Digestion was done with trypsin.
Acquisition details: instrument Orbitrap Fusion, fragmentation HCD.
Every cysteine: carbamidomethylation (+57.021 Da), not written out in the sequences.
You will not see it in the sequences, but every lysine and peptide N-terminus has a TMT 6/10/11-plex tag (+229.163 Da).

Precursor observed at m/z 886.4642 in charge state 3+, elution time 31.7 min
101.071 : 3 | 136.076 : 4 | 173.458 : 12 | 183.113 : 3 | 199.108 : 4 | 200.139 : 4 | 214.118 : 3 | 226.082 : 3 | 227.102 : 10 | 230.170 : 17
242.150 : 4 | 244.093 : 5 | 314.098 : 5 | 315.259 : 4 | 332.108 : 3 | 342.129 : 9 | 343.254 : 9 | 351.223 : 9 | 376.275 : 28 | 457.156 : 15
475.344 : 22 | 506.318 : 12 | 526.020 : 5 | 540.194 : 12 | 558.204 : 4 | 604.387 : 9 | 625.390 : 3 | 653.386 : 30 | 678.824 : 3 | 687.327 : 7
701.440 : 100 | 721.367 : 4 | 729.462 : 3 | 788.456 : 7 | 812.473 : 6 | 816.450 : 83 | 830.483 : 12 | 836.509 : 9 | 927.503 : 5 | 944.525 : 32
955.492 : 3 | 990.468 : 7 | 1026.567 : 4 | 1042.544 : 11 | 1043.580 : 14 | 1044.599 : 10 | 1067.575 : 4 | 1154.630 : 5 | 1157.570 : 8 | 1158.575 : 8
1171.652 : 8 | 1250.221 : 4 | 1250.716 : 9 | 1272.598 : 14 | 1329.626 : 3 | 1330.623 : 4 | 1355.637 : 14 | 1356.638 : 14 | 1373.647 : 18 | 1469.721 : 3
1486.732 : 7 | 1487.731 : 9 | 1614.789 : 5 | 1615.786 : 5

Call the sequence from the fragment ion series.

The neutral mass of the precursor (m/z 886.4642, 3+) is 2656.371 Da.

y fragments, read from the C-terminus, starting with one water and one proton (19.018):
y1 376.275: +357.257 = K(+229.16)
y2 475.344: +99.069 = V
y3 604.387: +129.043 = E
y4 701.440: +97.053 = P
y5 830.483: +129.043 = E
y6 944.525: +114.042 = N
y8 1171.652: +227.127 = possibly A + R, or L/I + N, or Q + V (order not shown)
Taking the last y ion from MH+ leaves 1485.73 = an open gap

The b ladder begins at 1.007 (a proton) and is read from the N-terminus:
b1 343.254: +342.247 = L/I with the terminal +229.16
b2 506.318: +163.064 = Y
b3 653.386: +147.068 = F
b4 816.450: +163.064 = Y
b6 1042.544: +226.094 = possibly E + P (order not shown)
b7 1157.570: +115.026 = D
b8 1272.598: +115.028 = D
b9 1373.647: +101.049 = T
b10 1486.732: +113.085 = L/I
b11 1614.789: +128.057 = Q

The complement of y 944.525 lies 99.07 from b 1614.789: V

The steps fix LYFY{226.094}DDTLQVNEPEVK, where a mass stands for residues that they leave open. Read L as L or I.

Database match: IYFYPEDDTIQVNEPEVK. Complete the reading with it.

226.094 Da is PE, whose residues add up to 226.095.
Total: 2656.368 Da calculated, 2656.371 Da from the precursor.

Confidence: 99%
Labelled peaks:
101.071: immonium Q
136.076: immonium Y
199.108: PE-CO internal
214.118: VN internal
226.082: NE-H2O internal
227.102: PE internal
230.170: intact tag
242.150: IQ internal
244.093: NE internal
314.098: DDT-H2O internal
315.259: a1
332.108: DDT internal
342.129: PED internal
343.254: b1
351.223: y4++
376.275: y1
457.156: PEDD internal
475.344: y2
506.318: b2
558.204: PEDDT internal
604.387: y3
625.390: a3
653.386: b3
701.440: y4
788.456: a4
812.473: y5-H2O
816.450: b4
830.483: y5
927.503: y6-NH3
944.525: y6
1026.567: y7-NH3
1042.544: b6
1154.630: y8-NH3
1157.570: b7
1158.575: b7 isotope
1171.652: y8
1272.598: b8
1355.637: b9-H2O
1356.638: b9-H2O isotope
1373.647: b9
1486.732: b10
1487.731: b10 isotope
1614.789: b11
1615.786: b11 isotope